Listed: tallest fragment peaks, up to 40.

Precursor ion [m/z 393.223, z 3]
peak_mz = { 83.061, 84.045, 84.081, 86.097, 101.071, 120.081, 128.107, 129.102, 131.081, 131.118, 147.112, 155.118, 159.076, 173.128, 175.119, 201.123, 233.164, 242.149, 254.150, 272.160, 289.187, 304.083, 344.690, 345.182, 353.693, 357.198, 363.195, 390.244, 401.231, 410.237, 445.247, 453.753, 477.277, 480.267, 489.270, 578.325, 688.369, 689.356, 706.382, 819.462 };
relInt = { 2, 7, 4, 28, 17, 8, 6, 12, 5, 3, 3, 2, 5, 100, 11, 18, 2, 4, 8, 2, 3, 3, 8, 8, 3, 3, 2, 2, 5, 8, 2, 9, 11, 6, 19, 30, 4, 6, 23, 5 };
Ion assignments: y1 +R 175.119, y3 +SK 390.244, y4 +S 477.277, y5 +T 578.325, y6 +Q 706.382, y6(2+) 353.693, y7 +L 819.462, y7(2+) 410.237, y8(2+) +S 453.753, y9(2+) +A 489.270, b2 +TV 201.123, b3 +A 272.160, y6-H2O 688.369, y6-NH3 689.356, y6-H2O(2+) 344.690, y6-NH3(2+) 345.182, y7-H2O(2+) 401.231, y9-H2O(2+) 480.267, b3-H2O 254.150, a2 173.128, AS-CO internal 131.081, AS internal 159.076, LQ internal 242.149, imm. Q-NH3 84.045, imm. K-NH3 84.081, imm. L/I 86.097, imm. Q 101.071
Best candidate: TVASLQTSSKR (confidence 0.99)
Mods: none
Chemical formula: C48H88N16O18
Monoisotopic mass: 1176.6463 Da
Share of listed intensity explained: 88%
Protein match: DUF4295 domain-containing protein (SAMN05192540_0140, A0A1H4J524)
Location: 5-15

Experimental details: The sample is from Maribacter sp. MAR_2009_72. Conditions of this sample: strain: MAR_2009_72 (DSM 29384); material: cells; medium: HaHa_100V with 0.3 g/L casamino acids; treatment: galactose; dose: 2 g/L; time: harvest at OD600 0.25. Cleaved with trypsin. Tandem mass spectra were obtained on Q Exactive HF by means of HCD fragmentation.